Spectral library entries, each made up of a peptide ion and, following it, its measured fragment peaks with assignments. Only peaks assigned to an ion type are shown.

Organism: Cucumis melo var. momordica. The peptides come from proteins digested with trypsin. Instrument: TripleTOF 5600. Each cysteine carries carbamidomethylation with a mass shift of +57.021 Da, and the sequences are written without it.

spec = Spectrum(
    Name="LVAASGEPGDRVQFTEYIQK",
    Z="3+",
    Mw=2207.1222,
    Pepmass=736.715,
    masses=[115.087,129.103,130.087,136.075,143.082,147.113,171.112,185.164,213.161,230.112,242.152,257.163,258.147,274.105,275.171,284.198,327.237,345.139,355.238,388.257,405.215,442.264,551.316,628.330,680.363,782.397,1056.530,1311.712,1580.805,1709.850,1766.872,1853.898,1924.936,1977.957,1995.981,2095.063],
    heights=[2,2,1,2,3,3,3,63,32,1,3,3,6,2,10,19,3,2,5,2,1,1,5,1,1,2,1,2,27,4,24,30,35,5,100,3],
    label=["int(AA-28)","y1-18","y1-17","imm Y","int(AA)","y1","int(VA)","a2","b2","int(AAS)","int(IQ)","y2-18","y2-17","int(SGE)","y2","b3","a4","int(ASGE)","b4","y3","int(YIQ)","b5","y4","b7","y5","b9","y8","y10","y13","y14","y15","y16","y17","y18-18","y18","y19"]
)
P(correct): 0.99

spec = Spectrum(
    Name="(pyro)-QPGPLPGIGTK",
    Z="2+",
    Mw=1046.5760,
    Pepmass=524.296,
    masses=[127.087,147.113,155.081,181.097,209.092,248.161,268.165,305.182,335.172,363.166,418.264,426.234,448.255,475.286,476.250,554.328,572.339,630.326,685.424,782.479,839.499],
    heights=[6,2,12,3,8,1,6,7,10,7,2,1,24,3,6,6,100,2,5,1,19],
    label=["int(PG-28)","y1","int(PG)","a2","b2","y2","int(GPL)","y3","a4","b4","y4","int(PGIGT)","a5","y5","b5","y6-18","y6","b7","y7","y8","y9"]
)
P(correct): 0.99

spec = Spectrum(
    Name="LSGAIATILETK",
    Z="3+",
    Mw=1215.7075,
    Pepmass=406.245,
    masses=[145.061,216.096,248.160,301.186,329.184,359.193,360.179,377.198,414.268,442.266,490.286,500.286,596.334,603.371,704.416,757.452,775.447,870.524],
    heights=[15,25,44,25,27,25,12,27,22,20,100,10,35,95,44,45,21,16],
    label=["int(SG)","int(SGA)","y2","a4","b4","y3-18","y3-17","y3","a5","b5","y4","y10-17^2","b7-18","y5","y6","y7-18","y7","y8-18"]
)
P(correct): 0.99